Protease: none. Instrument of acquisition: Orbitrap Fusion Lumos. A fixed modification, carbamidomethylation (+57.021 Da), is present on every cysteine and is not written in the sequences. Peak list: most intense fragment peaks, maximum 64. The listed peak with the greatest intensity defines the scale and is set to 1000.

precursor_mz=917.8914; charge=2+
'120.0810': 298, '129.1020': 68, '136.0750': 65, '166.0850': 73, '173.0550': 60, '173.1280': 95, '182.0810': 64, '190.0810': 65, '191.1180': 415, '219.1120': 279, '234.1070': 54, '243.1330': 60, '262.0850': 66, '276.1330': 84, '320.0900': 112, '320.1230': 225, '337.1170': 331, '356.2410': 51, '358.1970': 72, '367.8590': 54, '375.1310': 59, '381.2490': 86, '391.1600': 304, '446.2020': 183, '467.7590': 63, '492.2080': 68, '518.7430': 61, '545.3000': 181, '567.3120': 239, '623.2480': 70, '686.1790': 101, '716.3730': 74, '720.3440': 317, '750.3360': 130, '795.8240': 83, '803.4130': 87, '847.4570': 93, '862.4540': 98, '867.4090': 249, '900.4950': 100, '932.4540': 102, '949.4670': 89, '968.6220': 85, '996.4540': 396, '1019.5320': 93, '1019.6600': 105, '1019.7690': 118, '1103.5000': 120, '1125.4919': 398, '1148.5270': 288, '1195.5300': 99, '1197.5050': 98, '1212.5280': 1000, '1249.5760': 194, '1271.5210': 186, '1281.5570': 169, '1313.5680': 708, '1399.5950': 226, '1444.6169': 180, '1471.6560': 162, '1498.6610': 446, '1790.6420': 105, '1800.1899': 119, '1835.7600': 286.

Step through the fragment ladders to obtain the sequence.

For precursor m/z 917.8914 and charge 2+: neutral mass 1833.768 Da.

From a start of water plus a proton (19.018), the y ions read from the C-terminal end:
y2 190.0810: +171.0632 = a gap, perhaps G + N
y3 337.1170: +147.0360 = M(+15.99)
y? 720.3440: +383.2270 = residues left unassigned
y? 867.4090: +147.0650 = F
y? 996.4540: +129.0450 = E
y? 1125.4919: +129.0379 = E
y? 1212.5280: +87.0361 = S
y? 1313.5680: +101.0400 = T
y? 1444.6169: +131.0489 = M
MH+ - last y ion: 390.16 = residues left unassigned

The b series is read from the N-terminus and starts from a proton (1.007):
b2 219.1120: +218.1047 = a gap, perhaps A + F
b3 276.1330: +57.0210 = G
b4 391.1600: +115.0270 = D
b6 623.2480: +232.0880 = a gap, perhaps M + T
b? 1271.5210: +648.2730 = residues left unassigned
b? 1399.5950: +128.0740 = Q
b? 1498.6610: +99.0660 = V
MH+ less water exceeds the last b ion by 318.10, corresponding to residues left unassigned

b 1271.5210 plus y 720.3440 differs from the neutral mass plus two protons by 156.08 = R

The steps fix (218.1047 Da)GDMTSEEFRQVM[Oxidation](171.0632 Da), where a mass stands for residues that they leave open.

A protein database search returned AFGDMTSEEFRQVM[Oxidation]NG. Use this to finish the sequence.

218.1047 = AF (calculated 218.106)
171.0632 = NG (calculated 171.064)
Total: 1833.766 Da calculated, 1833.768 Da from the precursor.

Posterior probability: 99%
Ion assignments:
  120.0810 immonium F
  173.0550 y2-NH3
  190.0810 y2
  191.1180 a2
  219.1120 b2
  262.0850 int(M[Oxidation]N)
  276.1330 b3
  320.0900 y3-NH3
  320.1230 int(FGD)
  337.1170 y3
  391.1600 b4
  623.2480 b6
  720.3440 y6
  803.4130 y7-CH4SO
  867.4090 y7
  932.4540 y8-CH4SO
  996.4540 y8
  1125.4919 y9
  1148.5270 y10-CH4SO
  1212.5280 y10
  1249.5760 y11-CH4SO
  1271.5210 b11
  1313.5680 y11
  1399.5950 b12
  1444.6169 y12
  1498.6610 b13